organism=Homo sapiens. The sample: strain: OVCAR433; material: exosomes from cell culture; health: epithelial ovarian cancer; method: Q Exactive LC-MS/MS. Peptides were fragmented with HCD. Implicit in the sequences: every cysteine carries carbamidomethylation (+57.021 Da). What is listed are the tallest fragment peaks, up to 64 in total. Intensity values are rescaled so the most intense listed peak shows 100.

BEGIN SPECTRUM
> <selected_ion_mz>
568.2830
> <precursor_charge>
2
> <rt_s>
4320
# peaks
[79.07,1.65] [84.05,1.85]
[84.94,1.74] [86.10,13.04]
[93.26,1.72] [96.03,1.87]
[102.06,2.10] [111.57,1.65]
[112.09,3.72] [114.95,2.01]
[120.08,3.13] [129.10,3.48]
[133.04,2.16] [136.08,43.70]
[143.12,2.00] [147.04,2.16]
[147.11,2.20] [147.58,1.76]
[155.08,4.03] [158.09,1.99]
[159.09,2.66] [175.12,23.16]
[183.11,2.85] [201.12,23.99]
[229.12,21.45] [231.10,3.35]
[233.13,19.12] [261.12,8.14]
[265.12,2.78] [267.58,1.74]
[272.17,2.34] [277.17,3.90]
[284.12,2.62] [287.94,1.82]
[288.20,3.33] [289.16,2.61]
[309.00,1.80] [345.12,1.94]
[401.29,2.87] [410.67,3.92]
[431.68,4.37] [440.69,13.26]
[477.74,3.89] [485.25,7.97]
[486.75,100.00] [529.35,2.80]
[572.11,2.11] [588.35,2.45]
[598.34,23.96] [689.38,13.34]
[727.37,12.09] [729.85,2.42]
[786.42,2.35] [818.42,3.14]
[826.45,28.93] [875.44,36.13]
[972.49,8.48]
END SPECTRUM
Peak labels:
ion	m/z
y1 +R	175.12
y2 +L	288.20
y3 +L	401.29
y4 +Q	529.35
y5 +C	689.38
y6 +E	818.42
y7 +G	875.44
y8 +P	972.49
y8(2+)	486.75
b2 +YP	261.12
y1-NH3	158.09
y8-H2O(2+)	477.74
a2	233.13
int(PG)	155.08
int(PGE)	284.12
E-H2O immonium	84.05
L/I immonium	86.10
E immonium	102.06
R-NH3 immonium	112.09
C(cam) immonium	133.04
Y immonium	136.08
Putative peptide: YPGECQLLR
Confidence: confident
Mods: only the fixed ones | Elemental formula: C49H78N14O15S | Error: +2.0 ppm | Protein: Agrin (AGRN, O00468) | Neutral mass: 1134.551 Da | Stretches of unproven order: none